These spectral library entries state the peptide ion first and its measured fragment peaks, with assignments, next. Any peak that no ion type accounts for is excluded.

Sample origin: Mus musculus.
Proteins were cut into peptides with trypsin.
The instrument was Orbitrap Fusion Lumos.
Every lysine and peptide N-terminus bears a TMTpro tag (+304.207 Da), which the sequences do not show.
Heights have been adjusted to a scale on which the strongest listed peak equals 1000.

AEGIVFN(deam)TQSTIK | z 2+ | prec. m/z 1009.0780
305.213 336 = whole tag
348.255 164 = a1
376.250 311 = b1
451.318 1000 = y1
505.292 260 = b2
562.313 477 = b3
564.401 216 = y2
647.401 356 = a4
665.448 106 = y3
675.396 598 = b4
752.480 190 = y4
774.465 424 = b5
880.543 119 = y5
921.529 206 = b6
981.585 266 = y6
1036.560 192 = b7
1096.609 154 = y7
1243.676 78 = y8
ID confidence: very strong